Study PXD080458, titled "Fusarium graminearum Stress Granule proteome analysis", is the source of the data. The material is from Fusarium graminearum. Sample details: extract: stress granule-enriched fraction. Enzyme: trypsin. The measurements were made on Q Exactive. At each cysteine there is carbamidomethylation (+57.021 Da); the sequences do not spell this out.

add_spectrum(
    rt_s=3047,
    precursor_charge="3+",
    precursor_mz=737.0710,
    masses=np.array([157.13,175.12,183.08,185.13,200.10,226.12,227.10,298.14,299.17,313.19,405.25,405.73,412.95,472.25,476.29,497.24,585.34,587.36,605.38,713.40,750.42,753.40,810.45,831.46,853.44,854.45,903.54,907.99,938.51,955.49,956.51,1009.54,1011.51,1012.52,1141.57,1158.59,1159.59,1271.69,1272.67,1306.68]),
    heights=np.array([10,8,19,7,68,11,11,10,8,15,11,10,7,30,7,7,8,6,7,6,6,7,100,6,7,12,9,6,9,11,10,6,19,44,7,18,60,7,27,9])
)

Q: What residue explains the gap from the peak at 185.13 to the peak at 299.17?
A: Here the gap is 114.04, a match for asparagine (N) with its residue mass of 114.04.

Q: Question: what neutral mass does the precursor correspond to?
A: 2208.191 Da, from (m/z − 1.00728) × 3.

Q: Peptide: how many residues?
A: 21 residues in total.

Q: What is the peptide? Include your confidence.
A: AINPPPLSLPEAAQPQIPAER
Confidence in the match: 99%

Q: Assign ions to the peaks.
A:
  157.13 a2
  175.12 y1
  185.13 b2
  298.14 internal-PEA
  299.17 b3
  405.25 internal-PPPL
  405.73 y7++
  472.25 y4
  497.24 internal-PEAAQ
  585.34 y5
  713.40 y6
  810.45 y7
  903.54 b9
  938.51 y8
  1009.54 y9
  1306.68 y12
Probably co-isolated: AQIFGTTFEITSR, charge 2, m/z 735.88; its peaks: b2 200.10, b3 313.19, y4 476.29, y7 853.44, y9 1011.51, y10 1158.59